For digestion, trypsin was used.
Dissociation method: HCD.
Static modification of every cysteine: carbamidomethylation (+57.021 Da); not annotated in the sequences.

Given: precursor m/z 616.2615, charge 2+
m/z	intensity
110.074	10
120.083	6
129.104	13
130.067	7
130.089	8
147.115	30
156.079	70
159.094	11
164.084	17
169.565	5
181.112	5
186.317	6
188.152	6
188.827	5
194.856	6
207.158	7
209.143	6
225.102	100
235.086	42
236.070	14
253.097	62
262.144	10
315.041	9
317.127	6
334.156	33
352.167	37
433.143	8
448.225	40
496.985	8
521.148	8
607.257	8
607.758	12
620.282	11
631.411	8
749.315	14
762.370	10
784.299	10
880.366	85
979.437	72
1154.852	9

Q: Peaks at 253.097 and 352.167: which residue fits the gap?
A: A gap of 99.070 fits valine (V), residue mass 99.068.

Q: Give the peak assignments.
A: 110.07 (imm(H)), 129.10 (y1-H2O+), 130.09 (y1-NH3+), 147.12 (y1+), 159.09 (imm(W)), 225.10 (a2+), 235.09 (b2-H2O+), 236.07 (b2-NH3+), 253.10 (b2+), 262.14 (y2+), 334.16 (b3-H2O+), 352.17 (b3+), 433.14 (int(MEGD)), 448.23 (y3+), 607.26 (precursor-H2O++), 607.76 (precursor-NH3++), 620.28 (y5+), 749.32 (y6+), 784.30 (b7+), 880.37 (y7+), 979.44 (y8+)

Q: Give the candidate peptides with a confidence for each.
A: N[+0.9840]HVMEGDWDK, probability 99%